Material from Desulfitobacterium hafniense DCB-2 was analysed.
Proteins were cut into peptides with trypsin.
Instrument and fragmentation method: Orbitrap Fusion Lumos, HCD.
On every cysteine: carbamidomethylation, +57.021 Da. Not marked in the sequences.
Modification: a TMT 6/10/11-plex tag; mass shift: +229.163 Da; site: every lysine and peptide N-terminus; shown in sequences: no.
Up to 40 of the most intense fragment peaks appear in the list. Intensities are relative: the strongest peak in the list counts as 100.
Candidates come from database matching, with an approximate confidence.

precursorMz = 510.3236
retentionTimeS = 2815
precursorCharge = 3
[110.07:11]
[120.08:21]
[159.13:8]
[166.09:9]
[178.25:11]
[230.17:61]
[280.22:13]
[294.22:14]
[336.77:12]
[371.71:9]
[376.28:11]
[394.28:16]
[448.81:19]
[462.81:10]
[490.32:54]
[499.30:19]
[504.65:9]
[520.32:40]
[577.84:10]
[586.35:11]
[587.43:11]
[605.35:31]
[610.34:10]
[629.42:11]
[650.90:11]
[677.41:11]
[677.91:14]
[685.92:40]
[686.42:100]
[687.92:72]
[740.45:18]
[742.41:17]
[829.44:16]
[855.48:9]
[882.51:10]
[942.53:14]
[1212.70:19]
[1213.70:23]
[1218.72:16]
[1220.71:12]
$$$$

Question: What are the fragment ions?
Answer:
376.28 y1 +K
490.32 y2 +N
605.35 y3 +D
742.41 y4 +H
371.71 y4(2+)
829.44 y5 +S
942.53 y6 +L
587.43 b1 +K
294.22 b1(2+)
394.28 b3(2+) +LS
462.81 b4(2+) +H
520.32 b5(2+) +D
504.65 parent-NH3(3+)
110.07 imm H
230.17 intact tag

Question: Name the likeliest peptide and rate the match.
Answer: KLSHDNK (99%)

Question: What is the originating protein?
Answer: Transcriptional regulator, XRE family (Dhaf_1407, B8FNT8), residues 92 to 98.